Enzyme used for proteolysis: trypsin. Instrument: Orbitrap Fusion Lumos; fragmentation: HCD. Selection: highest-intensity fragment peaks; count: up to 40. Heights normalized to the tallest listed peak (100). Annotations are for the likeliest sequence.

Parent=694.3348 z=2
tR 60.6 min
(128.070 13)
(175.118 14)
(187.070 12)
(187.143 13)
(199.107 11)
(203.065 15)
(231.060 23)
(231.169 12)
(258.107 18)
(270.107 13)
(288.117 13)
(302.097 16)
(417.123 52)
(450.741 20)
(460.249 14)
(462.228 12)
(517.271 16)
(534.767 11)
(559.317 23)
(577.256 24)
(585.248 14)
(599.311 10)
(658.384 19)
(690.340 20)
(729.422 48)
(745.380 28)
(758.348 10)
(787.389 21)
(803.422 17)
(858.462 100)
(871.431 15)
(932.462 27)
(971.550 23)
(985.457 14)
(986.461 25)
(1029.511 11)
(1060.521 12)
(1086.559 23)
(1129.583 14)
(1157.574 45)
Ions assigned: 175.118 -> y1; 187.070 -> internal DA; 203.065 -> a2; 231.060 -> b2; 302.097 -> b3; 417.123 -> b4; 460.249 -> y4; 559.317 -> y5; 658.384 -> y6; 729.422 -> y7; 858.462 -> y8; 971.550 -> y9
Putative IDs:
* DDADIEAVVEGVR 0.99
Formula: C57H94N16O24
Bonds covered: 9 of 12
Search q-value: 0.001
Peptide ends: one end was not made by the enzyme
Order not shown by the fragments: E10-V12